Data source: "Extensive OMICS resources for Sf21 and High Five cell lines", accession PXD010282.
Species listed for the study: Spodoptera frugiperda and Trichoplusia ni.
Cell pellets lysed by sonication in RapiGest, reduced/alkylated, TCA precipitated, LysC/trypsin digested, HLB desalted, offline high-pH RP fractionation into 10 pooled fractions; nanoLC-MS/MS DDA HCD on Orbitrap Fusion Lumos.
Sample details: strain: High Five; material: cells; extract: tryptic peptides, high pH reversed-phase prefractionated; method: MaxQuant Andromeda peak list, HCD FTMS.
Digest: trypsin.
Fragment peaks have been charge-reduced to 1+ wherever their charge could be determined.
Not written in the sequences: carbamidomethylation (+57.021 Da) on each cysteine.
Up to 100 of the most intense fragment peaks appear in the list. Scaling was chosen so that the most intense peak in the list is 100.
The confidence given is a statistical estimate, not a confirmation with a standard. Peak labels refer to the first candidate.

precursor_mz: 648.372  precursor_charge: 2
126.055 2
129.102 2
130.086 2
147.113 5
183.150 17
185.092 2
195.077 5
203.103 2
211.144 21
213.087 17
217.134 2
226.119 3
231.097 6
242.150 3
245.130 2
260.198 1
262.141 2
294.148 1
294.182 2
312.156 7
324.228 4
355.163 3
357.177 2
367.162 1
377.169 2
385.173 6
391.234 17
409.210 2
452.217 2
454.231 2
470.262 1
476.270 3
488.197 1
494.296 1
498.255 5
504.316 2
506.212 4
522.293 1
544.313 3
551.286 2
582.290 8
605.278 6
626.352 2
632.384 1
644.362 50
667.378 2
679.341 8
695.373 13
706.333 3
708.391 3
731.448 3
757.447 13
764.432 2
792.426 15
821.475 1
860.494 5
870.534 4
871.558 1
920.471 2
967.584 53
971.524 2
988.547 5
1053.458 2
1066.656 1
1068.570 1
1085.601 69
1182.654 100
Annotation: 147.113 y1 +K, 294.182 y2 +F, 391.234 y3 +P, 504.316 y4 +I, 632.384 y5 +Q, 731.448 y6 +V, 860.494 y7 +E, 988.547 y8 +Q, 1085.601 y9 +P, 1182.654 y10 +P, 211.144 b2 +IP, 792.426 b7, 129.102 y1-H2O, 130.086 y1-NH3, 971.524 y8-NH3, 1068.570 y9-NH3, 183.150 a2, 764.432 a7, 217.134 PF-CO internal, 226.119 PQ internal, 242.150 QI internal, 245.130 PF internal, 355.163 PQE internal, 357.177 QEV internal, 452.217 PPQE internal, 454.231 PQEV internal, 470.262 EVQI internal, 551.286 PPQEV internal, 582.290 PQEVQ internal, 679.341 PPQEVQ internal, 695.373 PQEVQI internal
Suggested sequence: IPPQEVQIPFK
How sure: 99%
Chemical formula: C62H98N14O16
Share of listed intensity explained: 59%
Bonds covered: 10 of 10